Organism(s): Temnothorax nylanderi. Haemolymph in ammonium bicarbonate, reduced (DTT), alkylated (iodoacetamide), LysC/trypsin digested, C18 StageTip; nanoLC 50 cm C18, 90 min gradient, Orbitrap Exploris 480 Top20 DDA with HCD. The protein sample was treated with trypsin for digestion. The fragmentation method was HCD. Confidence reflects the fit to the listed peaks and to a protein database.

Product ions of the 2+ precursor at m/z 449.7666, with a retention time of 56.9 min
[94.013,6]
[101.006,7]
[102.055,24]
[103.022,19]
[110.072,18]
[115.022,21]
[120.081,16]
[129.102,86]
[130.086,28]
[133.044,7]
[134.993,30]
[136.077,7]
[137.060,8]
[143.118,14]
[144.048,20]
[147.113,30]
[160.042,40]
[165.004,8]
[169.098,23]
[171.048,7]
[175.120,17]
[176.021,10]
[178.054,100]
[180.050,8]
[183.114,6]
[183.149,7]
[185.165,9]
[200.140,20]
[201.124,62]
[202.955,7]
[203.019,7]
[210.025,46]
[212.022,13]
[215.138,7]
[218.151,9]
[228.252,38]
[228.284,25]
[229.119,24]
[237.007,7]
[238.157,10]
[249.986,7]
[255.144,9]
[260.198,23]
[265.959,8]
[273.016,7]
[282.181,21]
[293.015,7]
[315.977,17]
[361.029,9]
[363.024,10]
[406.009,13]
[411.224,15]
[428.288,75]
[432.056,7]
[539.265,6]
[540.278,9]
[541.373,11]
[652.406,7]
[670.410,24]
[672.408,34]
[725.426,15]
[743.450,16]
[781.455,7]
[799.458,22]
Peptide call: VEEIPAIK
Confidence in the match: uncertain, 60%
Not ruled out: VEELPAIK, outside chance, 35%
Measured neutral mass: 897.519 Da
Peak labels (top candidate):
m/z 147.113: y1+
m/z 260.198: y2+
m/z 428.288: y4+
m/z 541.373: y5+
m/z 670.410: y6+
m/z 799.458: y7+
m/z 229.119: b2+
m/z 129.102: y1-H2O+
m/z 130.086: y1-NH3+
m/z 652.406: y6-H2O+
m/z 781.455: y7-H2O+
m/z 201.124: a2+
m/z 282.181: internal IPA
m/z 411.224: internal EIPA
m/z 102.055: Imm-E